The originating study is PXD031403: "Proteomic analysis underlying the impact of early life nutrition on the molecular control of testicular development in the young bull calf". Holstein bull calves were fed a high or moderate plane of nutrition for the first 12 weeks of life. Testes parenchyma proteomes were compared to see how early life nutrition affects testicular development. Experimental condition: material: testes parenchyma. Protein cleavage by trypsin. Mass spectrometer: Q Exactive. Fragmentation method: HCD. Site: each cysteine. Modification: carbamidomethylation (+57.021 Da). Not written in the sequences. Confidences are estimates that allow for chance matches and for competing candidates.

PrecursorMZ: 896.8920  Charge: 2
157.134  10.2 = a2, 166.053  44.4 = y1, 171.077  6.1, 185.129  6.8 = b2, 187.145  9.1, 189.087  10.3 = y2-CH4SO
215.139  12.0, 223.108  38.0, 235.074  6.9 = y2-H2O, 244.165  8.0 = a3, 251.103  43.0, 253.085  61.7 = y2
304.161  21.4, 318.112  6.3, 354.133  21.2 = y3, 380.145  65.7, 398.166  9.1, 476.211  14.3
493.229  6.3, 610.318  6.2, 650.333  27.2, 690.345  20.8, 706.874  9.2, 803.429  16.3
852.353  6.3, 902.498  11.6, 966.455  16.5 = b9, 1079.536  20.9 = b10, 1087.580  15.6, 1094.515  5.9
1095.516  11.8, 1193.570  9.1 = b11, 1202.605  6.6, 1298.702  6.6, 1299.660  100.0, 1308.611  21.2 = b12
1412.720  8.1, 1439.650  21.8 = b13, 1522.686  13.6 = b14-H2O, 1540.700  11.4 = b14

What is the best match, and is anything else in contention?
AISEELDHALNDMTSM(+15.99) [99%]

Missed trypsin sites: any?
Missed sites: 0.